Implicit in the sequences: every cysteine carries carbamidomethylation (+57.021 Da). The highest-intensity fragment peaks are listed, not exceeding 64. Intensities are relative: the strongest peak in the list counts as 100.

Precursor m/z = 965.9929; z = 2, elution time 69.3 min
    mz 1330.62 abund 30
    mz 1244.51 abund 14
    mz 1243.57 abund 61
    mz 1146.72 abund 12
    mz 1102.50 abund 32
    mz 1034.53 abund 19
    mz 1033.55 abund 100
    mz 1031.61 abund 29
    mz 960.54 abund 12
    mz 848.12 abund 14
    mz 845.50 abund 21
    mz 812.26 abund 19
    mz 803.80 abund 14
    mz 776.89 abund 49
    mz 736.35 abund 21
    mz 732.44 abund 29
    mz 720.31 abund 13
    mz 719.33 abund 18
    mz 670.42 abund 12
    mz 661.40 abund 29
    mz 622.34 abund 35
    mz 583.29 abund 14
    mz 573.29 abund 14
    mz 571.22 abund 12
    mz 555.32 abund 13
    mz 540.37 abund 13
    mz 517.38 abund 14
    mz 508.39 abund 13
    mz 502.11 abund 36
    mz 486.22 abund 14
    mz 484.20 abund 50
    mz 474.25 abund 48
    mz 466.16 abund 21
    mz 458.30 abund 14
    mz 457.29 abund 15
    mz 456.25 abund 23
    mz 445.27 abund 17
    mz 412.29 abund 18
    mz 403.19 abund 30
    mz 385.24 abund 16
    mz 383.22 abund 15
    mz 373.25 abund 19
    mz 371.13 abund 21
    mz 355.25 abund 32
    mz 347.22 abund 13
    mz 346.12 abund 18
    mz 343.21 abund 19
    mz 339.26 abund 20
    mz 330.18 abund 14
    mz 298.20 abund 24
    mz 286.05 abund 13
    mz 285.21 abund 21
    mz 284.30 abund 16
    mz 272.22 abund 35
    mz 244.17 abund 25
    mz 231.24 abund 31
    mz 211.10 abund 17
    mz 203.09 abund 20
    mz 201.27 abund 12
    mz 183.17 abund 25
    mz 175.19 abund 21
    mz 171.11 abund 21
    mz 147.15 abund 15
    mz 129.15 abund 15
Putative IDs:
  TEDGVVSPLPAENQFTVK - 0.98
PTMs: none
Molecular formula: C85H135N21O30
Precursor error: +1.5 ppm
Protein: Putative virion structural protein 2 (SPN3US_0048, G5DEE1)
Measured neutral mass: 1929.971 Da
Ions assigned: 1033.55 y9, 1243.57 y11, 484.20 b5-H2O, 474.25 a5, 502.11 b5, 622.34 y5, 231.24 b2, 403.19 b4, 1330.62 y12, 736.35 y6, 203.09 a2, 1034.53 y9 M+1, 346.12 b3, 719.33 y6-NH3, 385.24 b4-H2O, 129.15 y1-H2O, 147.15 y1, 1244.51 y11 M+1, 583.29 b6-H2O, 517.38 y9^2, 330.18 y3-NH3, 573.29 a6, 670.42 b7-H2O, 1146.72 y10

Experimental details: Species sampled: Salmonella phage SPN3US. Experimental condition: material: cells; medium: M9CA medium with glucose. Digestion enzyme: trypsin. Data were collected on Orbitrap Fusion Lumos. Low-resolution MS/MS; allow 0.5 m/z on fragment masses.